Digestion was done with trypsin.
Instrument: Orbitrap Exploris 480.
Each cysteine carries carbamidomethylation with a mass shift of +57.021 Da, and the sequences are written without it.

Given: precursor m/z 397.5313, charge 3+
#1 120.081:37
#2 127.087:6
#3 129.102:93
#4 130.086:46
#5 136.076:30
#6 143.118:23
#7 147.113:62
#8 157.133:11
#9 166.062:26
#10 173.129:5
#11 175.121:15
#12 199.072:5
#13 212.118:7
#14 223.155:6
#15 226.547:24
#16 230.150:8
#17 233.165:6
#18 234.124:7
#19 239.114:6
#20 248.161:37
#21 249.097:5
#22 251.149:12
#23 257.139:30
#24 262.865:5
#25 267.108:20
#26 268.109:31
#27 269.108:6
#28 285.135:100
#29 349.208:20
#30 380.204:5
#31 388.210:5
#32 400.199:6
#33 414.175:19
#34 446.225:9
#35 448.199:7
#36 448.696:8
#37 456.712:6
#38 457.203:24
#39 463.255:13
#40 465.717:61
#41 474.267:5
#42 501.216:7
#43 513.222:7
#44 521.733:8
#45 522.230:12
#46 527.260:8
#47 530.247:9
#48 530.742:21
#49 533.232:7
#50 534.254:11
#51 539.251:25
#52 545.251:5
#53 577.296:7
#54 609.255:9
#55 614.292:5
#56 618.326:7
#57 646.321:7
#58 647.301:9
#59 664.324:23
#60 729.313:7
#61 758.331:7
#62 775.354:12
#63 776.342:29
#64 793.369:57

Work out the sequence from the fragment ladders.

Taking the precursor at m/z 397.5313 with its charge of 3+, we get a neutral mass of 1189.572 Da.

From the C-terminus, the y series, with water plus one proton (19.018) as its origin:
y1 147.113: +128.095 = K
y2 248.161: +101.048 = T
y3 349.208: +101.047 = T
y4 463.255: +114.047 = N
y5 577.296: +114.041 = N
y6 664.324: +87.028 = S
y7 793.369: +129.045 = E
Subtracting the last y ion from MH+: 397.21 = a stretch that the mass alone does not identify

Here is the b series, read from the N-terminus and starting from a proton (1.007):
b 527.260: +526.253 = a stretch that the mass alone does not identify
b 614.292: +87.032 = S

Reading, N- to C-terminus: {397.21}ESNNTTK (unresolved stretches are given as masses).

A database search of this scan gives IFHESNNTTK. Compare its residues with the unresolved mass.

397.21 = IFH (calculated 397.211)
Its calculated mass is 1189.573 Da, and the precursor gives 1189.572.

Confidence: 0.99
Marked peaks:
120.081	F immonium
129.102	y1-H2O
130.086	y1-NH3
147.113	y1
230.150	y2-H2O
233.165	a2
239.114	internal HE-CO
248.161	y2
249.097	internal HE-H2O
257.139	internal FH-CO
267.108	internal HE
285.135	internal FH
349.208	y3
380.204	b3-H2O
414.175	internal FHE
446.225	y4-NH3
456.712	y8-H2O²⁺
457.203	y8-NH3²⁺
463.255	y4
465.717	y8²⁺
527.260	b4
530.247	y9-H2O²⁺
530.742	y9-NH3²⁺
539.251	y9²⁺
577.296	y5
614.292	b5
646.321	y6-H2O
647.301	y6-NH3
664.324	y6
775.354	y7-H2O
776.342	y7-NH3
793.369	y7